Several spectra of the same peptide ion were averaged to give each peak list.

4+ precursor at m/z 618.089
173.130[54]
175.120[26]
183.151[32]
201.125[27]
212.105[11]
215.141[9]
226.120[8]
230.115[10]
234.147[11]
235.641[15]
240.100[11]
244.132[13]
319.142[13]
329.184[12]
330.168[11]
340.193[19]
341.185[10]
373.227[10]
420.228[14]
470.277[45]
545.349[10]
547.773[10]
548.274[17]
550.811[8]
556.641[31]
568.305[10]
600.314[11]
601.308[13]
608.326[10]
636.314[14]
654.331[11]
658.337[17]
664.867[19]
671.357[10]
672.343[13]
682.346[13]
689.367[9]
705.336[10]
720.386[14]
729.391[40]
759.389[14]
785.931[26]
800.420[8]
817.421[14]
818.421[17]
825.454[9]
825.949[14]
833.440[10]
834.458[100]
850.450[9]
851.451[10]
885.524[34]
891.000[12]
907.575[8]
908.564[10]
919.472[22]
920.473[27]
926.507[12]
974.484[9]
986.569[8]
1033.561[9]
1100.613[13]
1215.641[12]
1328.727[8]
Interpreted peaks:
173.130: a2
175.120: y1
201.125: b2
244.132: int KD
319.142: int FGN
340.193: int PLE
341.185: int PKD
545.349: y4
550.811: y9 2+
556.641: y14 3+
568.305: int PLELD
600.314: b6-H2O
601.308: b6-NH3
608.326: y10 2+
664.867: y11 2+
671.357: b7-H2O
672.343: b7-NH3
682.346: int PLELDN
689.367: b7
720.386: y12-H2O 2+
729.391: y12 2+
785.931: y13 2+
825.454: y14-H2O 2+
825.949: y14-NH3 2+
834.458: y14 2+
885.524: y7
891.000: y15 2+
986.569: y8
1100.613: y9
1215.641: y10
1328.727: y11
Putative IDs:
  TVFGNVALPLELDNTPKDEIKR - 0.99
Mods: none | Elemental formula: C110H181N29O35 | Intensity explained: 57% | Order not fixed by the main ion series: T1-V2, F3-A7, P16-D18, E19-K21

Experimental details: Derived from Escherichia coli. Peptides were fragmented with HCD.